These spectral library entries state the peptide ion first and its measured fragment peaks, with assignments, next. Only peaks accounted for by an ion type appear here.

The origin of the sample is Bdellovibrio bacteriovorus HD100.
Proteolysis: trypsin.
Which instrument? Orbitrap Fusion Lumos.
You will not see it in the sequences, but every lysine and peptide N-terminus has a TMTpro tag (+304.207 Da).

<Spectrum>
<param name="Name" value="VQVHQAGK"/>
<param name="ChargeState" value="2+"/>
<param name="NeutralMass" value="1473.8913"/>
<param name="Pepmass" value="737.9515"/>
<mzs>1071.621 1054.601 1024.586 967.563 943.562 896.526 868.533 844.495 768.469 740.474 729.441 728.942 707.436 690.408 631.410 603.414 579.379 532.342 508.342 504.347 451.320 422.752 404.283 376.288 305.214</mzs>
<intensities>233 136 130 364 295 400 142 916 598 242 277 97 459 178 771 208 769 1000 513 63 199 186 782 263 237</intensities>
<ann>"y7" "y7-NH3" "b7" "b6" "y6" "b5" "a5" "y5" "b4" "a4" "p-NH3++" "p-H2O++" "y4" "y4-NH3" "b3" "a3" "y3" "b2" "y2" "a2" "y1" "y5++" "b1" "a1" "tag ion"</ann>
</Spectrum>
ID confidence: secure

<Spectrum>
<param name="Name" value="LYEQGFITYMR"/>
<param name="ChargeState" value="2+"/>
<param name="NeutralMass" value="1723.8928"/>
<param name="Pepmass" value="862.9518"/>
<mzs>1307.609 1238.669 1144.535 1042.550 1015.499 895.483 887.449 838.466 710.404 570.266 418.297 390.303 305.215 289.132</mzs>
<intensities>1000 210 215 388 697 365 358 269 376 180 794 407 434 221</intensities>
<ann>"y10" "b8-H2O" "y9" "b6" "y8" "b5" "y7" "b4" "b3" "y4" "b1" "a1" "tag ion" "y2-NH3"</ann>
</Spectrum>
ID confidence: secure